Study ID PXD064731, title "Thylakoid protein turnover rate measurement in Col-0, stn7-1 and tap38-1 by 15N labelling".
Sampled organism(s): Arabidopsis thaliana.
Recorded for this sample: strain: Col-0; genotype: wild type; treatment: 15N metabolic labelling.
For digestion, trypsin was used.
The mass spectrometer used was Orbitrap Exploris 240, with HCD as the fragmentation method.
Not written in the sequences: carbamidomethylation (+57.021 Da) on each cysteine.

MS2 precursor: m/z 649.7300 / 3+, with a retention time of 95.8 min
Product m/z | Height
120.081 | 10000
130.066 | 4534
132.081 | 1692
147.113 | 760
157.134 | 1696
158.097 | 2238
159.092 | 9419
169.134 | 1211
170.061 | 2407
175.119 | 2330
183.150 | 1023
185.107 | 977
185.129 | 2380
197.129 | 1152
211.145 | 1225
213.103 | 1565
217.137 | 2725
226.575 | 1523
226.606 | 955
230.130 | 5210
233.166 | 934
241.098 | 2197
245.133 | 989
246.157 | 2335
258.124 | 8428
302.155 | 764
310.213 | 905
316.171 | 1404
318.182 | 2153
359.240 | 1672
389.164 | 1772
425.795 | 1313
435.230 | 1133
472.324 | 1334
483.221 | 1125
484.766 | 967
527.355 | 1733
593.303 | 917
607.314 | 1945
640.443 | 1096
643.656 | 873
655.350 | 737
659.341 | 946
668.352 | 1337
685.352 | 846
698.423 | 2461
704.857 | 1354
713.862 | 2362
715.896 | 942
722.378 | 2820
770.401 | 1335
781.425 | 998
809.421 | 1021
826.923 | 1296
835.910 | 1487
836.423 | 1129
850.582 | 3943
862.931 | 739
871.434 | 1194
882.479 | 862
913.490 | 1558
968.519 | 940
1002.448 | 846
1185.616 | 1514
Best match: LGFIPDGVNLAPILPVLAK [strong]
Modified residues: none
Elemental formula: C94H155N21O23
Error: +4.0 ppm
Intensity explained: 19%
Residues the ladder does not order: L1-F3, I4-N9, L10-A11, P12-I13, P15-A18
Fragment ions: 120.08 [Imm-F], 147.11 [y1], 318.18 [b3], 425.80 [y8++], 527.36 [y5], 640.44 [y6], 781.43 [b8-H2O], 850.58 [y8], 913.49 [b9]